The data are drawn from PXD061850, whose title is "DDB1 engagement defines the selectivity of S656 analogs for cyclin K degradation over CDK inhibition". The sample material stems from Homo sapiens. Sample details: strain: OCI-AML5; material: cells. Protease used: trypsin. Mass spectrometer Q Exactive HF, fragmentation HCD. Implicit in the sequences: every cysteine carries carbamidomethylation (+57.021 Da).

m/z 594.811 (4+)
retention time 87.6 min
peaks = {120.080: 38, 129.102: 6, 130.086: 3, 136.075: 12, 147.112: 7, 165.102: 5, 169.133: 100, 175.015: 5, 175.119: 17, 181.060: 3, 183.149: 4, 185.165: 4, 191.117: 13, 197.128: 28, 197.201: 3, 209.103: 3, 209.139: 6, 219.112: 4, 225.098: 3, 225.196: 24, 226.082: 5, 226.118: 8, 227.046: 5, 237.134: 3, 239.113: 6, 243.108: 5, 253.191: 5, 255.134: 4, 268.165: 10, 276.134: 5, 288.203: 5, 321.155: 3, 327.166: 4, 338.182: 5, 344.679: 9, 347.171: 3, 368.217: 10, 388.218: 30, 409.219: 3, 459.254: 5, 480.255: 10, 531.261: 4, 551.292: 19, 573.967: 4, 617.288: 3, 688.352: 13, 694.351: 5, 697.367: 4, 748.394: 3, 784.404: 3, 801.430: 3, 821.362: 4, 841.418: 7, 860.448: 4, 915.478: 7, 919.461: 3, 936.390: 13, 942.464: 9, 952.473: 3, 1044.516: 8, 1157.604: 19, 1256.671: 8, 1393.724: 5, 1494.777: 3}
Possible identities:
  (+26.02)-AVAFQNPQTHVIENLHAAAYR - 85%
Calculated monoisotopic mass: 2375.2135 Da | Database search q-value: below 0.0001 | Source protein: Cytochrome b-c1 complex subunit 2, mitochondrial (UQCRC2, P22695) | Location: 163-183 | Protein's organism: Homo sapiens | Residues whose order the peaks leave open: A1-V2, F4-N6, P7-Q8
Labelled peaks:
175.119,y1 +R
338.182,y2 +Y
409.219,y3 +A
480.255,y4 +A
551.292,y5 +A
688.352,y6 +H
344.679,y6 2+
801.430,y7 +L
915.478,y8 +N
1044.516,y9 +E
1157.604,y10 +I
1256.671,y11 +V
1393.724,y12 +H
697.367,y12 2+
1494.777,y13 +T
860.448,y15 2+ +PQ
573.967,y15 3+
197.128,b2 +(+26.02)-AV
268.165,b3 +A
321.155,y2-NH3
784.404,y7-NH3
169.133,a2
191.117,AF-CO internal
209.103,HA internal
209.139,HV-CO internal
219.112,AF internal
226.118,PQ internal
237.134,HV internal
239.113,TH internal
243.108,QN internal
276.134,FQ internal
327.166,PQT internal
347.171,AFQ internal
120.080,imm(F)
136.075,imm(Y)